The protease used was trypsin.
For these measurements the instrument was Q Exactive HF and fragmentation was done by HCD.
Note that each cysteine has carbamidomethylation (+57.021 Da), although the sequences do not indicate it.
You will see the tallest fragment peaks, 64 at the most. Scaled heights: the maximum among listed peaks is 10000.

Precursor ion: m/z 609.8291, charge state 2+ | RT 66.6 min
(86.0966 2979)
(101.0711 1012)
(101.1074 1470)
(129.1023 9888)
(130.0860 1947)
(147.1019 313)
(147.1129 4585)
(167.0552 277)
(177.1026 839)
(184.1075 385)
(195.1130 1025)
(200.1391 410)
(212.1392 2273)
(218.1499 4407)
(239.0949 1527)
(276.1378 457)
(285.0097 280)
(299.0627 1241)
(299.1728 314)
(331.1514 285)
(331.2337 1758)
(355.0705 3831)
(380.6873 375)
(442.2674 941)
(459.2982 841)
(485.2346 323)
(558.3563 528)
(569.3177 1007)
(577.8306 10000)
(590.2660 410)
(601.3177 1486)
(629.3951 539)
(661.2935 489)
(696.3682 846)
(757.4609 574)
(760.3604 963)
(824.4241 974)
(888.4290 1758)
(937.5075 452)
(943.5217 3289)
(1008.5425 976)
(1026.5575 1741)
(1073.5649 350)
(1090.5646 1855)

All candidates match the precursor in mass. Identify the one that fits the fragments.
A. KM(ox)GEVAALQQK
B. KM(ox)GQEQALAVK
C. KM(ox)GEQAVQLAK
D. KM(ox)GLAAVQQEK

The answer is C. Matched b and y ion counts: 5 for A, 6 for B, 16 for C and 4 for D.

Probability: 0.99
Peak labels: 147.1129 -> y1 +K, 218.1499 -> y2 +A, 331.2337 -> y3 +L, 459.2982 -> y4 +Q, 558.3563 -> y5 +V, 629.3951 -> y6 +A, 757.4609 -> y7 +Q, 943.5217 -> y9 +GE, 1090.5646 -> y10 +M(ox), 276.1378 -> b2 +KM(ox), 590.2660 -> b5 +GEQ, 661.2935 -> b6 +A, 331.1514 -> b6^2, 760.3604 -> b7 +V, 380.6873 -> b7^2, 888.4290 -> b8 +Q, 129.1023 -> y1-18, 130.0860 -> y1-17, 200.1391 -> y2-18, 442.2674 -> y4-17, 1026.5575 -> y10-64, 212.1392 -> b2-64, 696.3682 -> b7-64, 824.4241 -> b8-64, 937.5075 -> b9-64, 1008.5425 -> b10-64, 101.1074 -> a1, 577.8306 -> parent-64^2, 601.3177 -> parent-17^2, 299.1728 -> internal-QAV, 86.0966 -> immonium L/I, 101.0711 -> immonium Q